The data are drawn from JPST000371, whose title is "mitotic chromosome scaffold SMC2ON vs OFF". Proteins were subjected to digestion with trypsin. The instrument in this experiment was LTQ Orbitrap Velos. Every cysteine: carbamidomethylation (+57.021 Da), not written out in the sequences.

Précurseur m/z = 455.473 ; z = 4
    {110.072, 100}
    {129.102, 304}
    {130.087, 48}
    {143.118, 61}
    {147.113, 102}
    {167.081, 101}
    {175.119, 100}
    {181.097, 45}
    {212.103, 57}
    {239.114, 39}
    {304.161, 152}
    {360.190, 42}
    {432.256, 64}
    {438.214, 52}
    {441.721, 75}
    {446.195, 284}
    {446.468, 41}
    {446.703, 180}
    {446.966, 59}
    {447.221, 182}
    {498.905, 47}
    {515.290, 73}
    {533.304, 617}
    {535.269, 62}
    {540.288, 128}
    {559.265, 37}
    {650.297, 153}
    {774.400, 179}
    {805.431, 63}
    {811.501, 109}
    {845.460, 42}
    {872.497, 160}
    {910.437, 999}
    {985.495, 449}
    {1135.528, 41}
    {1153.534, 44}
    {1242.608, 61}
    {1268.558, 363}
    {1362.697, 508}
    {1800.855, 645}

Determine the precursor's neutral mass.
The calculation (m/z − 1.00728) × 4 returns 1817.863 Da.

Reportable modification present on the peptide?
No modification to report.

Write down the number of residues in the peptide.
Residues: 15.

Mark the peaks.
110.072 = imm. H; 175.119 = y1; 304.161 = y2; 360.190 = y6^2; 432.256 = y3; 498.905 = y12^3; 515.290 = y4-H2O; 533.304 = y4; 559.265 = b5-H2O; 1153.534 = b10-H2O; 1242.608 = y10; 1268.558 = b11-H2O

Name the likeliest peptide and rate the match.
QPVHDHEKEADTKER
Estimated confidence: 0.99

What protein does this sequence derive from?
High mobility group protein 20A (HMG20A, Q5ZKF4), residues 200 to 214.

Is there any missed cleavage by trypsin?
Cleavage was missed after K8 and K13, for a total of 2.

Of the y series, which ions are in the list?
y1, y2, y3, y4, y6, y10 and y12.

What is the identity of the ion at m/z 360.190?
m/z 360.190: y6^2, the last 6 residues (ADTKER), charge 2+.